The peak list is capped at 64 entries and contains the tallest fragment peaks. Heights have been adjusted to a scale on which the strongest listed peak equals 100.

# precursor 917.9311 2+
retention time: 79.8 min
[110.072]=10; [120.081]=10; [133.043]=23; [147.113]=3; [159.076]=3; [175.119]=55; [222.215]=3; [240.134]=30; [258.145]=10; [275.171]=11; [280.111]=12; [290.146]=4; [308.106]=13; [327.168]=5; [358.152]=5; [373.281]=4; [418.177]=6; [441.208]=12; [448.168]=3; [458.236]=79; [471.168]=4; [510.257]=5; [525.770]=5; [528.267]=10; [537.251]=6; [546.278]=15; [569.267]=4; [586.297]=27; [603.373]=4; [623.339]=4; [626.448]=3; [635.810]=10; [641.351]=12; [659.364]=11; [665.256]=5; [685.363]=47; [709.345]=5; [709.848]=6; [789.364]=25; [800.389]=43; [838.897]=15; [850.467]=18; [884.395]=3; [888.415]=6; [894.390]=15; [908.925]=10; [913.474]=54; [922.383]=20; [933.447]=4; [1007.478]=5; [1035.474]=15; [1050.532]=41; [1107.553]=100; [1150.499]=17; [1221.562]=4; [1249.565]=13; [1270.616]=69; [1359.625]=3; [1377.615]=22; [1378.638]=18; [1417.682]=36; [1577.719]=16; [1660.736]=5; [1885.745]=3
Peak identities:
m/z 1107.553: y10
m/z 458.236: y4
m/z 1270.616: y11
m/z 175.119: y1
m/z 913.474: y8
m/z 685.363: y6
m/z 800.389: y7
m/z 1050.532: y9
m/z 1417.682: y12
m/z 240.134: b3-H2O
m/z 586.297: y5
m/z 789.364: y13++
m/z 133.043: immonium C(cam)
m/z 1377.615: b12
m/z 922.383: b8
m/z 1150.499: b10
m/z 1577.719: y13
m/z 1035.474: b9
m/z 894.390: a8
m/z 838.897: y14++
m/z 308.106: internal-C[Carbamidomethyl]F
m/z 1249.565: b11
m/z 280.111: internal-C[Carbamidomethyl]F-CO
m/z 441.208: y4-NH3
m/z 635.810: y11++
m/z 258.145: b3
m/z 908.925: precursor-H2O++
m/z 110.072: immonium H
m/z 120.081: immonium F
m/z 418.177: b4
m/z 709.848: y12++ 13C
m/z 709.345: y12++
m/z 525.770: y9++
m/z 358.152: internal-YGH
m/z 1007.478: a9
m/z 1660.736: b15
m/z 290.146: y2
m/z 569.267: y5-NH3
m/z 471.168: internal-C[Carbamidomethyl]FY
m/z 1359.625: b12-H2O
m/z 159.076: b2
Proposed peptide: GTVC[Carbamidomethyl]FYGHLDVQPADR
Est. probability: 99%
Chemical formula: C80H119N23O25S | Precursor mass error: +0.5 ppm | Bond coverage: 13 of 15 | Source protein: Beta-Ala-His dipeptidase (CNDP1, Q96KN2) | Protein positions: 125-140 | Taxon: Homo sapiens | Residues whose order the peaks leave open: G1-T2, P13-A14

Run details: Organism of origin: Homo sapiens. The sample: extract: depleted plasma, basic reversed-phase peptide fraction; fraction: 1. For digestion, trypsin was used. The experiment used HCD for fragmentation.